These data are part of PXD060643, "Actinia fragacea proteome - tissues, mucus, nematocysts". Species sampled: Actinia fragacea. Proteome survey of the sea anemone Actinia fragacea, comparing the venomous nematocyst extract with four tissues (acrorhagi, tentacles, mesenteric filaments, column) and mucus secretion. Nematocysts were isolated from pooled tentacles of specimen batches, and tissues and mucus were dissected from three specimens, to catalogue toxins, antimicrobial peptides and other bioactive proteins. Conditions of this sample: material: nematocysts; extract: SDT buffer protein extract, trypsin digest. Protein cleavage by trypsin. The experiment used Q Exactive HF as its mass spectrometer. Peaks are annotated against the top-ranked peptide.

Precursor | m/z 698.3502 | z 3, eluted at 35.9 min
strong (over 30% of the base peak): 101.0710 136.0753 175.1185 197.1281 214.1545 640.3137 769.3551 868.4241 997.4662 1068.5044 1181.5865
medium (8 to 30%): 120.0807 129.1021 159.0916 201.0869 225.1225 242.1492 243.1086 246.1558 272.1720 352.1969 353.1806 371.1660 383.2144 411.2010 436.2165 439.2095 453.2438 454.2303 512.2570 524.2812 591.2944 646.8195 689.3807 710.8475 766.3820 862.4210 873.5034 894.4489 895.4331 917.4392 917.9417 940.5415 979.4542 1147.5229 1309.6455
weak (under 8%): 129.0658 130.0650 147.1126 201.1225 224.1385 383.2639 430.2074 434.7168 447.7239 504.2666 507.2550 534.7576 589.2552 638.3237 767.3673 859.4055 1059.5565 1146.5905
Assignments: 175.1185 y1 +R | 246.1558 y2 +A | 383.2144 y3 +H | 512.2570 y4 +E | 640.3137 y5 +Q | 769.3551 y6 +E | 868.4241 y7 +V | 434.7168 y7²⁺ | 997.4662 y8 +E | 1068.5044 y9 +A | 534.7576 y9²⁺ | 1181.5865 y10 +L | 591.2944 y10²⁺ | 1309.6455 y11 +Q | 862.4210 y15²⁺ | 242.1492 b2 +QL | 979.4542 y8-H2O | 646.8195 y11-NH3²⁺ | 710.8475 y12-NH3²⁺ | 917.4392 y16-H2O²⁺ | 917.9417 y16-NH3²⁺ | 224.1385 b2-H2O | 225.1225 b2-NH3 | 352.1969 b3-H2O | 353.1806 b3-NH3 | 453.2438 b4-H2O | 454.2303 b4-NH3 | 524.2812 b5-H2O | 638.3237 b6-H2O | 766.3820 b7-H2O | 767.3673 b7-NH3 | 894.4489 b8-H2O | 101.0710 a1 | 214.1545 a2 | 201.0869 internal AE | 243.1086 internal NQ | 371.1660 internal NQQ
Best hit: QLQTANQQLAEVEQEHAR
Chance of being right: 99%
PTMs: none; Molecular formula: C86H141N29O32; Calculated monoisotopic mass: 2092.0297 Da; Precursor error: -0.5 ppm; Backbone bonds with an ion: 13 of 17; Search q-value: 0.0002; Protein: Rootletin-like isoform X1 (LOC116290534, A0A6P8HCS5); Location: 1982-1999; Order taken from the database: Q1-L2, T4-Q7